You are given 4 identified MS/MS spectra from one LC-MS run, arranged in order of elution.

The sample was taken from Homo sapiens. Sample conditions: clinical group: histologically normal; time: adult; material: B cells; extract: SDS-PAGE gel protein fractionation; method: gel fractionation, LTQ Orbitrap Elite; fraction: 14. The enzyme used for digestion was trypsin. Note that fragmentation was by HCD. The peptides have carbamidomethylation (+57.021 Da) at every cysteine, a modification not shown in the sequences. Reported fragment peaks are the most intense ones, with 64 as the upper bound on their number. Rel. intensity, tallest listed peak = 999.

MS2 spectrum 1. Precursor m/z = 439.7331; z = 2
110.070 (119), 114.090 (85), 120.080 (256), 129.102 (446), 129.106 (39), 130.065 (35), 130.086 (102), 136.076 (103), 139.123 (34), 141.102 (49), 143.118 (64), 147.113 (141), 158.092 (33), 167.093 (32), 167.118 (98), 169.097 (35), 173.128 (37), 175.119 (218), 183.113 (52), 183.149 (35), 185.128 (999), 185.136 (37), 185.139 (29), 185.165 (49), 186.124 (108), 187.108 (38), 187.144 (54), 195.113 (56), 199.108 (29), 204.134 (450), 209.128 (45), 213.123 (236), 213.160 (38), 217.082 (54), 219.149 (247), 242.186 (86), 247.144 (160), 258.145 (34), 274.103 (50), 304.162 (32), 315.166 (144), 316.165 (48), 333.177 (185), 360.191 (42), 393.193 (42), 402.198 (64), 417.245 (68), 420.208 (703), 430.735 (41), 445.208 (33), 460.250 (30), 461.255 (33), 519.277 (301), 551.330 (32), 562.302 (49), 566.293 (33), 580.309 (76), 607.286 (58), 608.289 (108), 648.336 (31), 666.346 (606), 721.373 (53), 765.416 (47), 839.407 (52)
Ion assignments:
mz,ion
147.113,y1+
204.134,y2+
333.177,y3+
420.208,y4+
519.277,y5+
666.346,y6+
765.416,y7+
213.123,b2+
360.191,b3+
129.102,y1-H2O+
130.086,y1-NH3+
186.124,y2-H2O+
187.108,y2-NH3+
315.166,y3-H2O+
402.198,y4-H2O+
648.336,y6-H2O+
195.113,b2-H2O+
185.128,a2+
217.082,int SE
219.149,int VF-CO
247.144,int VF
274.103,int SEG
120.080,F immonium
Proposed peptides:
1) (+42.01)-AVFVSEGK (very strong, 99%)
Formula: C40H63N9O13; Precursor error: -3.3 ppm; Backbone bonds with an ion: 7 of 7; Stretches of unproven order: none

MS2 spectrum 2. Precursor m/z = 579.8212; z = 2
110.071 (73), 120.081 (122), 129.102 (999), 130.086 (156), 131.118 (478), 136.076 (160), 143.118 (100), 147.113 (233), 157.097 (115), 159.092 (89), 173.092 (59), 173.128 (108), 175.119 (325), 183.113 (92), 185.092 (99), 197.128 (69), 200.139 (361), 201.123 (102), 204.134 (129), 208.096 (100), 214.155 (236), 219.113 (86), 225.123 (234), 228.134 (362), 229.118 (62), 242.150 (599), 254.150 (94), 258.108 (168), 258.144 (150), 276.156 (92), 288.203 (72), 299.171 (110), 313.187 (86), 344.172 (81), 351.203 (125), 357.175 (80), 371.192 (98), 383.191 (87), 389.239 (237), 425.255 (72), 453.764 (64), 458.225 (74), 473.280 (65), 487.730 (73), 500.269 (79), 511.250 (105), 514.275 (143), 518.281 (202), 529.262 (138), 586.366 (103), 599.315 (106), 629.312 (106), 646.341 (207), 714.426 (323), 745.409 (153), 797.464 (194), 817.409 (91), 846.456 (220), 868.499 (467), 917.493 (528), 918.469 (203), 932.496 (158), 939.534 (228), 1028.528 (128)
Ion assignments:
mz,ion
147.113,y1+
276.156,y2+
389.239,y3+
518.281,y4+
646.341,y5+
745.409,y6+
846.456,y7+
917.493,y8+
242.150,b2+
313.187,b3+
129.102,y1-H2O+
130.086,y1-NH3+
258.144,y2-H2O+
500.269,y4-H2O+
629.312,y5-NH3+
1028.528,y9-NH3+
514.275,y9-H2O++
225.123,b2-NH3+
214.155,a2+
357.175,int VQE
371.192,int QEL
458.225,int TVQE
Proposed peptides:
1) LQATVQELQ(+0.98)K (very strong, 99%)
Formula: C50H87N13O18; Precursor error: -1.2 ppm; Backbone bonds with an ion: 8 of 9; Stretches of unproven order: L1-Q2

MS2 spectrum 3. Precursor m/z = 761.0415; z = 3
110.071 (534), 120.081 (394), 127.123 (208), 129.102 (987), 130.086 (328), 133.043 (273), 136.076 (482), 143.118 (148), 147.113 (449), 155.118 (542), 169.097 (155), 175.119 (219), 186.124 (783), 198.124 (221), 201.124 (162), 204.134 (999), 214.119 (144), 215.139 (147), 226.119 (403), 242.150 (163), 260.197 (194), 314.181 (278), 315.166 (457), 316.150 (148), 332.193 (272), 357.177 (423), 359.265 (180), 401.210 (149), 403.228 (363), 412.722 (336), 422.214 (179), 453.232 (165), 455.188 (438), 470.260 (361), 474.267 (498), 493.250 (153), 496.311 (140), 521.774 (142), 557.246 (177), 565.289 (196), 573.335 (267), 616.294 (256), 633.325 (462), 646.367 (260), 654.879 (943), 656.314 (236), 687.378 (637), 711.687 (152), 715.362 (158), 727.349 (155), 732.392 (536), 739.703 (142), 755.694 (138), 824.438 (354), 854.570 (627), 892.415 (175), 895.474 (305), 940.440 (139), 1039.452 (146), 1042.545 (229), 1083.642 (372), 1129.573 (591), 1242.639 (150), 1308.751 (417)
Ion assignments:
mz,ion
147.113,y1+
204.134,y2+
332.193,y3+
403.228,y4+
474.267,y5+
573.335,y6+
687.378,y7+
824.438,y8+
412.722,y8++
895.474,y9+
1042.545,y10+
521.774,y10++
1129.573,y11+
565.289,y11++
1039.452,b8+
129.102,y1-H2O+
130.086,y1-NH3+
186.124,y2-H2O+
314.181,y3-H2O+
315.166,y3-NH3+
143.118,a1+
242.150,int VAA
316.150,int SDI
422.214,int AHNV
110.071,H immonium
120.081,F immonium
133.043,C(cam) immonium
136.076,Y immonium
Proposed peptides:
1) (+42.01)-KSDIYVCMISFAHNVAAQGK (very strong, 99%)
Formula: C100H157N27O30S2; Precursor error: -0.2 ppm; Backbone bonds with an ion: 12 of 19; Stretches of unproven order: K1-M8
Further peaks fit a co-eluting peptide: NVPQNDPVTVVVLK/2 at m/z 761.44, with b2+ 214.119, y2+ 260.197, y3+ 359.265, y8+ 854.570, y10+ 1083.642, y12+ 1308.751

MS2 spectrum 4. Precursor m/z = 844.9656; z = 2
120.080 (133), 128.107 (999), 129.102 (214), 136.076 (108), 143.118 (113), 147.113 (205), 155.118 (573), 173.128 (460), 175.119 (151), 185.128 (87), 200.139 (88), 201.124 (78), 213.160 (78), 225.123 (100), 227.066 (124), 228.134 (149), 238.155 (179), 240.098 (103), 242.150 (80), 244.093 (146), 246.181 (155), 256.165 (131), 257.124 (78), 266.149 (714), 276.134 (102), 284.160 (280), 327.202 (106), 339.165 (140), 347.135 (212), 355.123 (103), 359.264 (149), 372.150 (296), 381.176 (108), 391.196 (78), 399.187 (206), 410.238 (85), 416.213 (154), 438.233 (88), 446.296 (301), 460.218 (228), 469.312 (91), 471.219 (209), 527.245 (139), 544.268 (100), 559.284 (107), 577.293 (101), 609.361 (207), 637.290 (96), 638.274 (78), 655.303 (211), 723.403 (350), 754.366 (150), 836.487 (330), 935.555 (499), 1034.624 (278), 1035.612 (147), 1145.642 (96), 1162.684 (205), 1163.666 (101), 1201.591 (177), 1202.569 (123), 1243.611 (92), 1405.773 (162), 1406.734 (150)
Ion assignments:
mz,ion
147.113,y1+
246.181,y2+
359.264,y3+
446.296,y4+
609.361,y5+
723.403,y6+
836.487,y7+
935.555,y8+
1034.624,y9+
1162.684,y10+
1405.773,y12+
284.160,b2+
399.187,b3+
527.245,b4+
655.303,b5+
754.366,b6+
129.102,y1-H2O+
266.149,b2-H2O+
381.176,b3-H2O+
637.290,b5-H2O+
638.274,b5-NH3+
128.107,a1+
256.165,a2+
173.128,int SI-CO
200.139,int QV-CO
201.124,int SI
213.160,int VI
228.134,int QV
244.093,int QD
257.124,int QQ
327.202,int QVV
372.150,int QDQ
391.196,int INY
471.219,int DQQV
136.076,Y immonium
Proposed peptides:
1) (+42.01)-LQDQQVVINYSIVK (very strong, 99%)
Formula: C76H125N19O24; Precursor error: +1.3 ppm; Backbone bonds with an ion: 12 of 13; Stretches of unproven order: L1-Q2